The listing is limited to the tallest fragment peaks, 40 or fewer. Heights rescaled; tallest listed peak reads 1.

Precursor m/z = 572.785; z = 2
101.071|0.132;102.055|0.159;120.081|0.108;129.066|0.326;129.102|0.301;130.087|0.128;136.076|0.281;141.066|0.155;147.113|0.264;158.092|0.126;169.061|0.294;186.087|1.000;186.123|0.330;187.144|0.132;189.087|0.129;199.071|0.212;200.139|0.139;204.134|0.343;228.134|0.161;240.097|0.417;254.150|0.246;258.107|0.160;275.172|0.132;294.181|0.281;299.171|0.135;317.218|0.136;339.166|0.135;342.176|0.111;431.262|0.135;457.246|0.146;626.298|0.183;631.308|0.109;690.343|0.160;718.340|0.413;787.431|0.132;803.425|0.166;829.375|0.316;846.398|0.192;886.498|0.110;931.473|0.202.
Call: ANIQSSSYFK
Reliability: 0.99
Chemical formula: C51H77N13O17 | Share of listed intensity explained: 52% | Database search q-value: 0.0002 | Observed mass: 1143.555 Da | Specificity: one end was not made by the enzyme
Marked peaks: 101.07 [Q immonium]; 120.08 [F immonium]; 129.10 [y1-H2O]; 130.09 [y1-NH3]; 136.08 [Y immonium]; 147.11 [y1]; 158.09 [a2]; 169.06 [b2-NH3]; 186.09 [b2]; 200.14 [internal NI-CO]; 228.13 [internal NI]; 294.18 [y2]; 299.17 [b3]; 457.25 [y3]; 631.31 [y5]; 718.34 [y6]; 829.38 [y7-NH3]; 846.40 [y7]

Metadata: The biological source of the sample is Drosophila melanogaster. Digestion enzyme: trypsin. The spectra come from Q Exactive, and fragmentation was by HCD.